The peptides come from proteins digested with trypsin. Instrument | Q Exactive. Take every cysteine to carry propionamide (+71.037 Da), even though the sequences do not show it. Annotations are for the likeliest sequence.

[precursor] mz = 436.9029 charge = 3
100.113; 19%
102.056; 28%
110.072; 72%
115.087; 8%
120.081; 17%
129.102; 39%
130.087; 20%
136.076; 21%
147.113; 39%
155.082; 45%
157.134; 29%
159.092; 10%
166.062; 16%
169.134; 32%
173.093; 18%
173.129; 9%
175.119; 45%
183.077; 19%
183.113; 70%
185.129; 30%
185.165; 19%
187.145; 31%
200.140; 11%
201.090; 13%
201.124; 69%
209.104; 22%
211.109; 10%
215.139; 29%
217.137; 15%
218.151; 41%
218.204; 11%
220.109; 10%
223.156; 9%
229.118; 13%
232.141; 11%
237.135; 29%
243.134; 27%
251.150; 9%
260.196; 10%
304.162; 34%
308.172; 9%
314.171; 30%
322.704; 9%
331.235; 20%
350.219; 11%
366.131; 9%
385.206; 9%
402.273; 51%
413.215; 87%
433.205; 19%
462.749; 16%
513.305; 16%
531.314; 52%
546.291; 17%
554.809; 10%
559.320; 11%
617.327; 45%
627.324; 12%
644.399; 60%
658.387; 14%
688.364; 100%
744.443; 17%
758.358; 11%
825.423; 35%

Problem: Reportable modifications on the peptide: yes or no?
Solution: No modification to report.

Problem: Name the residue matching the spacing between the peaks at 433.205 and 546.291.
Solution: A gap of 113.086 fits leucine or isoleucine (L/I), residue mass 113.084.

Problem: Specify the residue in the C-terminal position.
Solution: The residue is arginine (R).

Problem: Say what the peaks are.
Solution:
mz,ion
175.119,y1+ +R
304.162,y2+ +E
433.205,y3+ +E
546.291,y4+ +L
617.327,y5+ +A
688.364,y6+ +A
825.423,y7+ +H
413.215,y7++
462.749,y8++ +V
554.809,y10++ +AL
201.090,b2+ +EA
385.206,b4+ +AL
183.077,b2-H2O+
102.056,a1+
173.093,a2+
308.172,internal VHA
314.171,internal ALE
350.219,internal LVH
110.072,Imm-H

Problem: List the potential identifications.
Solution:
1. EAALVHAALEER	high, 99%

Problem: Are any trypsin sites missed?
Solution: None.